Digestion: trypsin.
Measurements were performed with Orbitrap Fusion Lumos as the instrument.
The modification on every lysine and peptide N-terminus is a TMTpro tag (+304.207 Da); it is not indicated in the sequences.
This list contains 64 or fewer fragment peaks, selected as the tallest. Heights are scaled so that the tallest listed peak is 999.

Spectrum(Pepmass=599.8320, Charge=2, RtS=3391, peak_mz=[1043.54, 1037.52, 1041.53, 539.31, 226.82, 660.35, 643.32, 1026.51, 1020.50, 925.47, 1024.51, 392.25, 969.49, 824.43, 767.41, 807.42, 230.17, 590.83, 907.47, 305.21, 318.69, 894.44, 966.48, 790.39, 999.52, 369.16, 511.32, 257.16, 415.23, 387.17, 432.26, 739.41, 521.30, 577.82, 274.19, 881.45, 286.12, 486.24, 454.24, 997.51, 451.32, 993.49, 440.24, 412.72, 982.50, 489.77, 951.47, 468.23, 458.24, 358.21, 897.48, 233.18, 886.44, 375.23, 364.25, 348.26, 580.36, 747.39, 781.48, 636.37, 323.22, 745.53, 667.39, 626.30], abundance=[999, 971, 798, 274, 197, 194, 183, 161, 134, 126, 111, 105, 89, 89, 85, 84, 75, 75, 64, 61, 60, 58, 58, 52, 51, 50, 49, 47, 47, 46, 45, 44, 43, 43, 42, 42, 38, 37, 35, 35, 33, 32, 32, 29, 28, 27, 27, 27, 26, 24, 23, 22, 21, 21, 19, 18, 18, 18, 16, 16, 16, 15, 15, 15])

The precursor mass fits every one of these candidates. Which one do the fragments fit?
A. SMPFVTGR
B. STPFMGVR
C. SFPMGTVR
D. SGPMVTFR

C
How many b and y ions match? 4 for A, 4 for B, 11 for C and 2 for D.

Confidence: almost certain
Annotated peaks: 274.19 y2, 375.23 y3, 432.26 y4, 660.35 y6, 807.42 y7, 392.25 b1, 539.31 b2, 636.37 b3, 767.41 b4, 824.43 b5, 925.47 b6, 257.16 y2-NH3, 358.21 y3-NH3, 415.23 y4-NH3, 643.32 y6-NH3, 790.39 y7-NH3, 521.30 b2-H2O, 907.47 b6-H2O, 364.25 a1, 511.32 a2, 739.41 a4, 897.48 a6, 590.83 precursor-H2O²⁺, 286.12 int(PMG), 387.17 int(PMGT), 486.24 int(PMGTV), 305.21 cleaved tag